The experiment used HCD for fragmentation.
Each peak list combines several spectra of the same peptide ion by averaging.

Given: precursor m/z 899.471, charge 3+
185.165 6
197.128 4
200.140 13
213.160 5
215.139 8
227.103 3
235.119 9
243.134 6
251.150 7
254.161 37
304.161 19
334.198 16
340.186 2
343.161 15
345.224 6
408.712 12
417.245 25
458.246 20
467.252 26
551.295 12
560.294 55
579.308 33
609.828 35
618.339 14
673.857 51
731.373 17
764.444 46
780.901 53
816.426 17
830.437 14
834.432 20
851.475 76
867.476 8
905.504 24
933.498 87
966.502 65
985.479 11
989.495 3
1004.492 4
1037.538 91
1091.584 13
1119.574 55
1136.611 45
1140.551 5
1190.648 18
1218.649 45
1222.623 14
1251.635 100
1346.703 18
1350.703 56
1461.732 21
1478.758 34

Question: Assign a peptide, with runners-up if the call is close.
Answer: PRPPMPASVWVQVDVADSPHLIER
Estimated confidence: 0.99
Not ruled out: n/a

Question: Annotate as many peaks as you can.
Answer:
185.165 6 ?
197.128 4 ?
200.140 13 ?
213.160 5 ?
215.139 8 internal IE-28
227.103 3 ?
235.119 9 internal PH
243.134 6 internal IE
251.150 7 internal HL
254.161 37 b2
304.161 19 y2
334.198 16 y5^2
340.186 2 ?
343.161 15 internal QVD
345.224 6 ?
408.712 12 b8-18^2
417.245 25 y3
458.246 20 b9-18^2
467.252 26 b9^2
551.295 12 ?
560.294 55 b10^2
579.308 33 b5
609.828 35 b11^2
618.339 14 ?
673.857 51 b12^2
731.373 17 y13-17^2
764.444 46 y6
780.901 53 b14^2
816.426 17 b8-18
830.437 14 b15^2
834.432 20 b8
851.475 76 y7
867.476 8 ?
905.504 24 a9
933.498 87 b9
966.502 65 y8
985.479 11 ?
989.495 3 ?
1004.492 4 ?
1037.538 91 y9
1091.584 13 a10
1119.574 55 b10
1136.611 45 y10
1140.551 5 ?
1190.648 18 a11
1218.649 45 b11
1222.623 14 ?
1251.635 100 y11
1346.703 18 b12
1350.703 56 y12
1461.732 21 y13-17
1478.758 34 y13

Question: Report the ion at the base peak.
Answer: The peak at m/z 1251.635 comes from y11, that is, the last 11 residues (DVADSPHLIER), charge 1+.

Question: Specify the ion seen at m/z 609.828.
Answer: Ion: b11^2. m/z: 609.828. Corresponds to the first 11 residues (PRPPMPASVWV), charge 2+.

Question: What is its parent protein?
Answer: Glycine cleavage system transcriptional repressor (gcvR, P0A9I3), residues 88 to 111.

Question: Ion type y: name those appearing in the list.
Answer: y2, y3, y5, y6, y7, y8, y9, y10, y11, y12 and y13.